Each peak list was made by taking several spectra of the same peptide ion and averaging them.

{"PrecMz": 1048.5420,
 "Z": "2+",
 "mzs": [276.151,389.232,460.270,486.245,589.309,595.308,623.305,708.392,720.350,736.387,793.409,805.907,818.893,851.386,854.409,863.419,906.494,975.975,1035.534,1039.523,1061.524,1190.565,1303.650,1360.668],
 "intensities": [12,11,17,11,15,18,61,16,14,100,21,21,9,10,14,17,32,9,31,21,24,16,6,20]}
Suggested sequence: SGLIDHLGIEPLMMEALEK 0.99
Mods: none | Intensity explained: 98% | Bond coverage: 13 of 18 | Order not fixed by the main ion series: S1-I4, P11-L12, E18-K19
Matched peaks:
276.151: y2
389.232: y3
460.270: y4
486.245: b5
589.309: y5
595.308: a6
623.305: b6
708.392: a7
720.350: y6
736.387: b7
793.409: b8
805.907: y14^2
818.893: b15^2
851.386: y7
854.409: b16^2
863.419: y15^2
906.494: b9
1035.534: b10
1039.523: precursor-H2O^2
1061.524: y9
1190.565: y10
1303.650: y11
1360.668: y12

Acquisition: The sample originates from Zea mays. The spectra were recorded with CID fragmentation.